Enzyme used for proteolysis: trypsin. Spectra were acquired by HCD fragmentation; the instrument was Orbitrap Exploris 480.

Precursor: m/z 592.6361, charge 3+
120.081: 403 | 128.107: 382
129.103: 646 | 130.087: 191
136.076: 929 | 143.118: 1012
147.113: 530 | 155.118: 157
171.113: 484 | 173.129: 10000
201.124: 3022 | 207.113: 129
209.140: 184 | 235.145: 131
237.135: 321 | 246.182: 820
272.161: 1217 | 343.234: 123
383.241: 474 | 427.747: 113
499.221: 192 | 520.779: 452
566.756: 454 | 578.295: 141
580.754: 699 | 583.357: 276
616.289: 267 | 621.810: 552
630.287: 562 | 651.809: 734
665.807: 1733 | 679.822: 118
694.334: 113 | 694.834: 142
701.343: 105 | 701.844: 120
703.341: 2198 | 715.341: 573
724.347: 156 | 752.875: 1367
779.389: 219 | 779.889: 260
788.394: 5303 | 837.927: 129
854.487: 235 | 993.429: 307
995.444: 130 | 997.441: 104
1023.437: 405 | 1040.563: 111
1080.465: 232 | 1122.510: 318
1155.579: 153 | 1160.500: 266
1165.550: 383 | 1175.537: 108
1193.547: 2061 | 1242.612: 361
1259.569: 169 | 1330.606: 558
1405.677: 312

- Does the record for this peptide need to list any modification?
  The answer is no.

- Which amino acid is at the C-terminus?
  K = lysine.

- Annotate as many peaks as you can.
  129.10: y1-H2O+, 130.09: y1-NH3+, 136.08: imm(Y), 143.12: int(VA-CO), 147.11: y1+, 171.11: int(VA), 173.13: a2+, 201.12: b2+, 209.14: int(HV-CO), 237.14: int(HV), 246.18: y2+, 272.16: b3+, 383.24: y3+, 427.75: y7++, 520.78: y9++, 578.30: y10++, 583.36: y5+, 621.81: y11++, 694.33: y12-H2O++, 694.83: y12-NH3++, 703.34: y12++, 752.88: y13++, 779.39: y14-H2O++, 779.89: y14-NH3++, 788.39: y14++, 837.93: y15++, 854.49: y7+, 1155.58: y10+, 1165.55: a11+, 1175.54: b11-H2O+, 1193.55: b11+, 1242.61: y11+, 1405.68: y12+

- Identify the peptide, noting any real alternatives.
  - TVAVYSDADRDSLHVK	99%

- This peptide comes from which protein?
  Methylcrotonoyl-CoA carboxylase subunit alpha, mitochondrial (MCCA, Q42523), residues 64 to 79; the same sequence is also encoded elsewhere (other genes: 2).

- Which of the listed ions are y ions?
  y1, y2, y3, y5, y7, y9, y10, y11, y12, y13, y14 and y15.

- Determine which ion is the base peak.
  m/z 173.129 represents a2+, namely the first 2 residues (TV), charge 1+, minus CO.